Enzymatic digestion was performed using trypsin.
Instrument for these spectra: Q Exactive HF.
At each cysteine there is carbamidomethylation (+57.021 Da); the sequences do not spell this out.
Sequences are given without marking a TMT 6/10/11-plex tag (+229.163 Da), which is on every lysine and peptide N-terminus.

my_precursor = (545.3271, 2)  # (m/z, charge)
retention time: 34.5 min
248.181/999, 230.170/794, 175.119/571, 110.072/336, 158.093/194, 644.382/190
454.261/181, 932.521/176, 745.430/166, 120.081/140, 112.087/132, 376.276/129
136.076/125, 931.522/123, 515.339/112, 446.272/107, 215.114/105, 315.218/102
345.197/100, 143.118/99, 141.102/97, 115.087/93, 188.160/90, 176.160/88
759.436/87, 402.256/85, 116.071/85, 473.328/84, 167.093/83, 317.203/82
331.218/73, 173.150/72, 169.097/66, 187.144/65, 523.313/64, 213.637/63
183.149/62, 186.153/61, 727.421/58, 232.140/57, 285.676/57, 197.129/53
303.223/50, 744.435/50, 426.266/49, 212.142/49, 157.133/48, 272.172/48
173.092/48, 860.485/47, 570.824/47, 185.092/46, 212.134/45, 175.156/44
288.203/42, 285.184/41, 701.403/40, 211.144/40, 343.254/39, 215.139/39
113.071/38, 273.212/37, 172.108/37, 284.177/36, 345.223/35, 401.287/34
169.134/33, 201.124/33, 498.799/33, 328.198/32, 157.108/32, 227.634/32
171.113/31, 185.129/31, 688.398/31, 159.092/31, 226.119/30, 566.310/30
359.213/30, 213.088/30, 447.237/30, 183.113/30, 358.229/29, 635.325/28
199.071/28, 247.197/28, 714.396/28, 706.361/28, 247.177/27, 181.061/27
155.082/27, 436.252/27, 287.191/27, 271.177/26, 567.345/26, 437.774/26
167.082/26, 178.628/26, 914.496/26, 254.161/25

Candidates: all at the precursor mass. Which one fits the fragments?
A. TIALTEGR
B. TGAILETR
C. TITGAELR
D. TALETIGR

TALETIGR, labeled D. b and y ions matched: 5 for A, 3 for B, 4 for C and 11 for D.

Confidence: confident
Ion assignments: 112.087: imm R-NH3, 157.108: y1-H2O, 158.093: y1-NH3, 175.119: y1, 215.114: y2-NH3, 230.170: whole tag, 232.140: y2, 303.223: a1, 328.198: y3-NH3, 331.218: b1, 345.223: y3, 402.256: b2, 446.272: y4, 515.339: b3, 644.382: b4, 688.398: y6, 727.421: b5-H2O, 745.430: b5, 759.436: y7